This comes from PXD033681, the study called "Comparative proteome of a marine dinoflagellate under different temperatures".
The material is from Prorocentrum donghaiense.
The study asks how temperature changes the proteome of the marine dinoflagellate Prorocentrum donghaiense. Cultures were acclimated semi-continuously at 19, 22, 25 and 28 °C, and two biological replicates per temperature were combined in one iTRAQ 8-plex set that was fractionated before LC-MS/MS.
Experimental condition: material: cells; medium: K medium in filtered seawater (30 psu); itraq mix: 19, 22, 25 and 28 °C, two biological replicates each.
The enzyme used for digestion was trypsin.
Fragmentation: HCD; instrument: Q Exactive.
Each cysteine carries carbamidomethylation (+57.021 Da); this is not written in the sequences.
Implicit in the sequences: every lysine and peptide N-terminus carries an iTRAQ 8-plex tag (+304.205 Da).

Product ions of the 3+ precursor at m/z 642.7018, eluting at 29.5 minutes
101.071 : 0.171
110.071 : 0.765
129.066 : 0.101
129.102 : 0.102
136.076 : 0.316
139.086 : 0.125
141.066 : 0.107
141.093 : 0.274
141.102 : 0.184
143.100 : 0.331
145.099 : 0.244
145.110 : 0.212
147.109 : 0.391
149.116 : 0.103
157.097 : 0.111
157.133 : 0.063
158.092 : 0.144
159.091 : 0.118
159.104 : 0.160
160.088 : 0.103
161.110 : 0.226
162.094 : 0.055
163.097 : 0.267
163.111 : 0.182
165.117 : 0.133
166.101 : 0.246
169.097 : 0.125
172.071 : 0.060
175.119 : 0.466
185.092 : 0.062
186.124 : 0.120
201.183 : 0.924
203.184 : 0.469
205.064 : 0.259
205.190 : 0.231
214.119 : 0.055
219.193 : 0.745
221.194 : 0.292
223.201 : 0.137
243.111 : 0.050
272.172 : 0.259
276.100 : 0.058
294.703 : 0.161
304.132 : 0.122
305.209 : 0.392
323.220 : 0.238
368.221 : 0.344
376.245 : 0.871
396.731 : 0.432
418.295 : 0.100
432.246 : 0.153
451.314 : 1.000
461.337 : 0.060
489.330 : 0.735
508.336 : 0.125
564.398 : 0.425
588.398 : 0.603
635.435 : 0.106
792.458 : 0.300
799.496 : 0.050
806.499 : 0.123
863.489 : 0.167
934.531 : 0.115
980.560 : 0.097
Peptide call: AIVM[+15.9949]GAAADGNALK (prob. 99%)
Mods: oxidation on M4
Chemical formula: C69[13C]14H144N22[15N]2O25S
Matched intensity: 32%
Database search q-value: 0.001
Neutral mass: 1925.084 Da
Peak annotations: 451.31 = y1, 376.25 = b1, 489.33 = b2, 588.40 = b3, 564.40 = y2, 305.21 = tag ion, 792.46 = b5, 863.49 = b6, 806.50 = y5, 304.13 = VM[+15.9949]G internal, 934.53 = b7, 635.44 = y3, 461.34 = a2, 276.10 = M[+15.9949]GA internal, 214.12 = AAA internal, 799.50 = b6-CH4SO